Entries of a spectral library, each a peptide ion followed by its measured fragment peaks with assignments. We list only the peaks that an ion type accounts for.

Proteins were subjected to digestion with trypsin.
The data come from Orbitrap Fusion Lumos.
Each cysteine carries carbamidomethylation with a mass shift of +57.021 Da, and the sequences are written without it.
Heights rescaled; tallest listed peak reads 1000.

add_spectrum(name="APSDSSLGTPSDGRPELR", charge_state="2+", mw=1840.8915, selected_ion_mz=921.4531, peaks=[(141.102, 22, "a2"), (169.097, 17, "b2"), (175.119, 54, "y1"), (282.107, 14, "internal-PSD-H2O"), (288.202, 99, "y2"), (300.118, 42, "internal-PSD"), (371.157, 19, "b4"), (387.151, 22, "internal-PSDS"), (514.299, 70, "y4"), (527.207, 15, "b6-H2O"), (710.395, 47, "y6-NH3"), (727.422, 204, "y6"), (798.361, 23, "b9-H2O"), (816.376, 16, "b9"), (1009.503, 102, "y9-NH3"), (1026.540, 14, "y9"), (1115.481, 30, "b12"), (1167.576, 53, "y11-NH3"), (1184.598, 15, "y11"), (1297.690, 17, "y12"), (1328.597, 18, "b14"), (1384.716, 16, "y13"), (1471.746, 270, "y14"), (1554.703, 27, "b16"), (1586.771, 14, "y15"), (1752.843, 14, "y17-H2O"), (1770.857, 34, "y17"), (1841.895, 1000, "p")])
How sure: 0.99

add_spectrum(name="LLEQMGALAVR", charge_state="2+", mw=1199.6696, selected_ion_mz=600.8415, peaks=[(101.071, 37, "imm Q"), (102.055, 36, "imm E"), (104.053, 28, "imm M"), (129.066, 55, "internal-GA"), (175.119, 138, "y1"), (199.180, 660, "a2"), (215.138, 53, "internal-LE-CO"), (227.175, 377, "b2"), (240.097, 139, "internal-EQ-H2O"), (243.133, 83, "internal-LE"), (258.108, 115, "internal-EQ"), (260.106, 37, "internal-QM"), (274.188, 62, "y2"), (313.187, 25, "internal-GALA"), (345.223, 160, "y3"), (356.216, 82, "b3"), (359.209, 23, "y7++"), (371.193, 77, "internal-LEQ"), (458.308, 187, "y4"), (484.278, 26, "b4"), (529.343, 106, "y5"), (586.366, 899, "y6"), (717.406, 802, "y7"), (828.441, 152, "y8-NH3"), (845.464, 638, "y8"), (956.500, 76, "y9-H2O"), (957.488, 79, "y9-NH3"), (974.506, 1000, "y9"), (1087.590, 94, "y10")])
How sure: 0.99

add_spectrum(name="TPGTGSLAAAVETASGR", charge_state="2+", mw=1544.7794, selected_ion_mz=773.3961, peaks=[(171.113, 240, "a2"), (175.119, 187, "y1"), (199.107, 149, "b2"), (228.134, 119, "a3"), (238.118, 123, "b3-H2O"), (256.128, 224, "b3"), (313.152, 101, "internal-PGTG"), (357.176, 108, "b4"), (491.255, 182, "y5"), (620.299, 218, "y6"), (719.367, 296, "y7"), (790.404, 504, "y8"), (861.441, 785, "y9"), (932.478, 1000, "y10"), (1045.561, 418, "y11"), (1132.587, 311, "y12"), (1189.614, 626, "y13"), (1290.659, 208, "y14"), (1347.685, 474, "y15"), (1426.727, 192, "y16-H2O"), (1444.738, 443, "y16")])
How sure: 0.99